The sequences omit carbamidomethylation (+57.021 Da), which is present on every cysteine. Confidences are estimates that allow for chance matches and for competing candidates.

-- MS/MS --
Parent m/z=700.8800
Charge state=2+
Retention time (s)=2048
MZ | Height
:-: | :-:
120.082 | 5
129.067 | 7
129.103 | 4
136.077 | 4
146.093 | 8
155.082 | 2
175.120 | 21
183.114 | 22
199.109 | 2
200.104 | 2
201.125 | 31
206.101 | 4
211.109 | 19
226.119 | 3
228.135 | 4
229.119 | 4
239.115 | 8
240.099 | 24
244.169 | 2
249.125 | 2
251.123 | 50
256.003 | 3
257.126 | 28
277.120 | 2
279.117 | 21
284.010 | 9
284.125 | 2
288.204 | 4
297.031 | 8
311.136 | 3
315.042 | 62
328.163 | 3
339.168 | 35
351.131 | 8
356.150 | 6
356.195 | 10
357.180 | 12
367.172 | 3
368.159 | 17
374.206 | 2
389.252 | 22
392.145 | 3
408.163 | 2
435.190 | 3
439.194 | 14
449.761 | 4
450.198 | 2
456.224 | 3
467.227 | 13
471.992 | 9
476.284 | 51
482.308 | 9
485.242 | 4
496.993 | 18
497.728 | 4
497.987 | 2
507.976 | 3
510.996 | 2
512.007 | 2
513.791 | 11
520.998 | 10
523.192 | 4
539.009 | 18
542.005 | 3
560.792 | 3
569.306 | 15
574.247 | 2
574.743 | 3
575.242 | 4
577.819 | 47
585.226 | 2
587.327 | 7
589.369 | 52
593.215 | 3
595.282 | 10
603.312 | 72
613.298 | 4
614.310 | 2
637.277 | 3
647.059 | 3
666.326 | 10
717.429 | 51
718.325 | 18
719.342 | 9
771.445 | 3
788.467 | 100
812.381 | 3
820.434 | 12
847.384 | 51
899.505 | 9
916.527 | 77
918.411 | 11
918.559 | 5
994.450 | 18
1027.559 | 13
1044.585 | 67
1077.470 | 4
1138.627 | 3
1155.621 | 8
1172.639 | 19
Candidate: EVQQQAQLSTIR, probability 99%
Molecular formula: C58H101N19O21
Precursor error: +2.5 ppm
Explained intensity: 53%
Bond coverage: 10 of 11
Source protein: Eukaryotic translation initiation factor 3 subunit L (EIF3L, Q9Y262)
Location: 450-461
Species: Homo sapiens
Order not fixed by the main ion series: E1-V2
Ions assigned: {"788.467": "y7", "916.527": "y8", "1044.585": "y9", "589.369": "y5", "476.284": "y4", "717.429": "y6", "577.819": "y10-H2O^2+", "339.168": "b3-H2O", "201.125": "a2", "257.126": "QQ internal", "389.252": "y3", "175.120": "y1", "1172.639": "y10", "211.109": "b2-H2O", "1027.559": "y9-NH3", "467.227": "b4-H2O", "357.180": "b3", "513.791": "y9-H2O^2+", "356.195": "VQQ internal", "595.282": "b5-H2O", "666.326": "b6-H2O", "899.505": "y8-NH3", "1155.621": "y10-NH3", "228.135": "VQ internal", "229.119": "b2", "288.204": "y2", "613.298": "b5", "449.761": "y8-H2O^2+", "485.242": "b4", "771.445": "y7-NH3", "328.163": "QQA internal", "456.224": "QQQA internal", "200.104": "QA internal"}

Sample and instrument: Organism: Homo sapiens. The experiment used HCD for fragmentation.